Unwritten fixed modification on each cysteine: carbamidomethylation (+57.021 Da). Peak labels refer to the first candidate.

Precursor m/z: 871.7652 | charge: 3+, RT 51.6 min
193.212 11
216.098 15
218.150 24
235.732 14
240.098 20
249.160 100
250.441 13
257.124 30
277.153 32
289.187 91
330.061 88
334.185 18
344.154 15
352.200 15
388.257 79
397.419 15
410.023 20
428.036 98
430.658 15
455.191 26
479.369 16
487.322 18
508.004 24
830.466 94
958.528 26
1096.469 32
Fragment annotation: 218.15 = y2 +AK; 289.19 = y3 +A; 388.26 = y4 +V; 487.32 = y5 +V; 830.47 = y9; 958.53 = y10 +Q; 277.15 = b2 +YI; 1096.47 = b9-H2O; 249.16 = a2; 216.10 = int. SQ; 257.12 = int. QQ; 344.15 = int. SQQ
Interpretation: YISQQDYDTAVATAQQSNAAVVAAK
Confidence: 90%
Alternatives: none
Modifications: none | Formula: C112H177N31O41 | Calculated mass: 2612.2718 Da | Precursor mass error: +0.7 ppm | Explained intensity: 58% | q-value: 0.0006 | Precursor neutral mass: 2612.274 Da

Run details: Phosphopeptide enrichment by HAMMOC; proteomics LC-MS/MS processed with MaxQuant. Proteins were cut into peptides with trypsin.